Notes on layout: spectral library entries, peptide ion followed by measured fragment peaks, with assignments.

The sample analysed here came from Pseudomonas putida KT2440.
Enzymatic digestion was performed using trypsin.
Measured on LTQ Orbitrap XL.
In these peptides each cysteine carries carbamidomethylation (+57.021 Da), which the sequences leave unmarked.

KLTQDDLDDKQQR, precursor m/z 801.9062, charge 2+
129.10 ... 0.628
175.12 ... 0.416 "y1"
303.18 ... 0.079 "y2"
559.33 ... 0.791 "y4"
674.35 ... 0.294 "y5"
681.32 ... 0.965 "y11²⁺"
737.86 ... 0.432 "y12²⁺"
783.49 ... 0.157
784.47 ... 1.000
792.90 ... 0.842 "precursor-H2O²⁺"
793.39 ... 0.948 "precursor-NH3²⁺"
902.47 ... 0.253 "y7"
1017.49 ... 0.242 "y8"
1044.48 ... 0.160 "b9"
1132.51 ... 0.289 "y9"
1260.59 ... 0.071 "y10"
1361.63 ... 0.341 "y11"
Est. probability: 0.85
Other candidates: KLTNEDLDDKQQR (prob. 0.10)